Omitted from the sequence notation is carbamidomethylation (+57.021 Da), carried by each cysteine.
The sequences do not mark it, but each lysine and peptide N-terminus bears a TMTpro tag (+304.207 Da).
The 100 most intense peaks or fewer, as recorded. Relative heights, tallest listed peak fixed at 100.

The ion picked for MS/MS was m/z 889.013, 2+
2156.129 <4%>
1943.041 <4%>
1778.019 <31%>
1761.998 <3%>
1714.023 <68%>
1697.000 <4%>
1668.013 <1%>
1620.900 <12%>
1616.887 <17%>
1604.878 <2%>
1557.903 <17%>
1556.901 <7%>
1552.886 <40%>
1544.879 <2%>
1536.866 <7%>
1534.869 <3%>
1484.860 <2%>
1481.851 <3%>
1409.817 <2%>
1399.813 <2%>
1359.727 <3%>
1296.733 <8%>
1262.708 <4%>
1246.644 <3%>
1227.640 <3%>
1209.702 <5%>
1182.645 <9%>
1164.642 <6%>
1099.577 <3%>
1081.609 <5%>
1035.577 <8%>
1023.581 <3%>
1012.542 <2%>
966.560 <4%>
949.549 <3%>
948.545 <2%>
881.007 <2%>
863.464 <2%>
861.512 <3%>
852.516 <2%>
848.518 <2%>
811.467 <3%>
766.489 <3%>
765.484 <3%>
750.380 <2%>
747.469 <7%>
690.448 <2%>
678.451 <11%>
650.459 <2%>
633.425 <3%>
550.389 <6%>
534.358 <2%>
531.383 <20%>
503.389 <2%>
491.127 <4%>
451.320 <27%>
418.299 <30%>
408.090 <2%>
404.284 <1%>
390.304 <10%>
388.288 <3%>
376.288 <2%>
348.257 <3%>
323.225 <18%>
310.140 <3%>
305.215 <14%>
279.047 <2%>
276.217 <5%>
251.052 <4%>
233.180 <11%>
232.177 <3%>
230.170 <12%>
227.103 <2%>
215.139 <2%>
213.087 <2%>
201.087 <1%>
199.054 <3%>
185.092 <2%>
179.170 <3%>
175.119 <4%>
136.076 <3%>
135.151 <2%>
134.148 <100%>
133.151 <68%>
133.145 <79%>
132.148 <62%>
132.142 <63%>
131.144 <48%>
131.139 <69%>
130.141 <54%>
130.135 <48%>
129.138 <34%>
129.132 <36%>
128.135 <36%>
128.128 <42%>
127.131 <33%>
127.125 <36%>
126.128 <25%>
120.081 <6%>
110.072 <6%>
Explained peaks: 451.320 y1; 550.389 y2; 811.467 y5; 1012.542 y7; 1099.577 y8; 1246.644 y9; 1359.727 y10; 418.299 b1; 531.383 b2; 678.451 b3; 765.484 b4; 852.516 b5; 966.560 b6; 1023.581 b7; 1227.640 b9; 633.425 y3-64; 690.448 y4-64; 861.512 y6-64; 1035.577 y8-64; 1182.645 y9-64; 747.469 b4-18; 948.545 b6-18; 1262.708 b10-64; 390.304 a1; 503.389 a2; 650.459 a3; 120.081 Imm-F; 305.215 intact tag; 126.128 reporter; 127.125 reporter; 127.131 reporter; 128.128 reporter; 128.135 reporter; 129.132 reporter; 129.138 reporter; 130.135 reporter; 130.141 reporter; 131.139 reporter; 131.144 reporter; 132.142 reporter; 132.148 reporter; 133.145 reporter; 133.151 reporter; 134.148 reporter; 135.151 reporter
Ranked matches:
1. LLFSSNGGM[+15.9949]VK (prob. 99%)
Mods: oxidation on M9
Molecular formula: C67[13C]14H135N15[15N]4O22S
Share of listed intensity explained: 74%
Bonds covered: 9 of 10
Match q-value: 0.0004
Source protein: Polypyrimidine tract-binding protein 1 (PTBP1, A0A9F5IKR7)

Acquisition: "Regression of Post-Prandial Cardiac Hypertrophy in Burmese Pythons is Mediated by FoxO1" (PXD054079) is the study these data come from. Biological source: Python bivittatus. Sample details: material: heart ventricle tissue; mixed: pooled feeding timepoints (TMT multiplex). Digest: trypsin. Instrument of acquisition: Q Exactive HF-X. Charge deconvolution was applied to those fragments whose charge was readable.